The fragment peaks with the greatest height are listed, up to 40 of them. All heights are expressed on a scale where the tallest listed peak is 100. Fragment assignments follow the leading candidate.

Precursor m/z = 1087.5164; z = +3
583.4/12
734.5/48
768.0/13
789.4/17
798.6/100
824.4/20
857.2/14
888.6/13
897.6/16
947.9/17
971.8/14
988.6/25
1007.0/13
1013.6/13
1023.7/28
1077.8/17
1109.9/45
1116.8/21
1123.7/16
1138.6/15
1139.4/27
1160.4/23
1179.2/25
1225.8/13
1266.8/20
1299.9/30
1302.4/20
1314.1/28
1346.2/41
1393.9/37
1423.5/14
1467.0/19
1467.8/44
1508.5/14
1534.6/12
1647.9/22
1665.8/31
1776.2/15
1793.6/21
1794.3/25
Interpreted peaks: 798.6 y16^2, 734.5 y15^2, 1467.8 y15, 1346.2 y27^2, 1665.8 b17, 1299.9 y13, 988.6 y10, 1647.9 b17-H2O, 1266.8 b26^2, 897.6 b18^2, 1508.5 y30^2, 768.0 b16-H2O^2, 1225.8 b13, 888.6 b18-H2O^2
Rank 1: TGSPQVPAGVSDEPETLQPAPDVMGAPGDSEPK 0.90
Mods: none
Formula: C138H218N36O53S
Precursor mass error: +2.5 ppm
Matched intensity: 45%
Protein match: PAXIP1 associated glutamate rich protein 1 (PRRT2, A0AAA9TQS6)
Position in protein: 107-139
Species: Bos taurus

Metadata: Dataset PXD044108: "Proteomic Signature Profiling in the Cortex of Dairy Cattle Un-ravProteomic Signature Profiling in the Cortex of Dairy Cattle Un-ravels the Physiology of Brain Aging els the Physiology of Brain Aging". Sample source (organism): Bos taurus. The protease here was trypsin. Spectra were recorded on LTQ Orbitrap using CID fragmentation. Fragment masses are of low resolution, good to about 0.5 m/z.